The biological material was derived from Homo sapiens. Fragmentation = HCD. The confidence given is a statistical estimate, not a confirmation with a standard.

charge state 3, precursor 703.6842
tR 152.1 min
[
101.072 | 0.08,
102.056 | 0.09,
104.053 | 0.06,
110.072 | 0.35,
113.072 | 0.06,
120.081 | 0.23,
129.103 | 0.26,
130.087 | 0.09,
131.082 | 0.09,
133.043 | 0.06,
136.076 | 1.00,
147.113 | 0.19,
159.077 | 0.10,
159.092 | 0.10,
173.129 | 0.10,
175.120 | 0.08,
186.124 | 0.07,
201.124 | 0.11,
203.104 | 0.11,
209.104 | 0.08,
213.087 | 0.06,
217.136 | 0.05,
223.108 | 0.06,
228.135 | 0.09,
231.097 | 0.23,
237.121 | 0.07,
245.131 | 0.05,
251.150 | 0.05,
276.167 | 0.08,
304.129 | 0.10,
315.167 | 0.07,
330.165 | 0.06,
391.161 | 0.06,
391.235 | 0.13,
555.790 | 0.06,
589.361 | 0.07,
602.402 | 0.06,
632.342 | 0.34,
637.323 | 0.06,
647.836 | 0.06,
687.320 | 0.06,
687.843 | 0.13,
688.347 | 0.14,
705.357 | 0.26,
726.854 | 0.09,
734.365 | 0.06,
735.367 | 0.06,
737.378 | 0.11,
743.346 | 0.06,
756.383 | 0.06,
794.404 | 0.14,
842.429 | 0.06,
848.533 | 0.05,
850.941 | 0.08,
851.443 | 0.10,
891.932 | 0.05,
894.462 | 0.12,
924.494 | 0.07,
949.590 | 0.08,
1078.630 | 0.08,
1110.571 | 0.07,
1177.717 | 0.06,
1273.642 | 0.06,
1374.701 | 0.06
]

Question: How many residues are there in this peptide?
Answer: 20 residues.

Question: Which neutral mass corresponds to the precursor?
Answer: From (m/z − 1.00728) × 3 we get 2108.031 Da.

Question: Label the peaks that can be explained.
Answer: 101.072 is immonium Q, 110.072 is immonium H, 120.081 is immonium F, 129.103 is y1-H2O, 130.087 is y1-NH3, 131.082 is a2, 136.076 is immonium Y, 147.113 is y1, 159.077 is b2, 173.129 is SL-CO internal, 201.124 is SL internal, 217.136 is PF-CO internal, 228.135 is LN internal, 245.131 is PF internal, 304.129 is b3-H2O, 315.167 is SLN internal, 391.161 is b4-H2O, 391.235 is y3, 555.790 is y11 2+, 632.342 is y6, 637.323 is y12 2+, 687.843 is y13 2+, 688.347 is y13 2+ iso1, 735.367 is b7, 737.378 is y14 2+, 794.404 is y15 2+, 842.429 is y8-NH3, 850.941 is y16 2+, 851.443 is y16 2+ iso1, 894.462 is y17 2+, 1110.571 is y11, 1273.642 is y12, 1374.701 is y13

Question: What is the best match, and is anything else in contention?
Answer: GTYSLNVTYGGHQVPGSPFK
Confidence: 99%
Lower-ranked matches: none in contention

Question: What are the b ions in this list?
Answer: b2 and b7.

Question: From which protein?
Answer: Filamin-A (FLNA, P21333), residues 1420 to 1439.

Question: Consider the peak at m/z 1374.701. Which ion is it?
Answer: Peak at m/z 1374.701, assigned y13: the last 13 residues (TYGGHQVPGSPFK), charge 1+.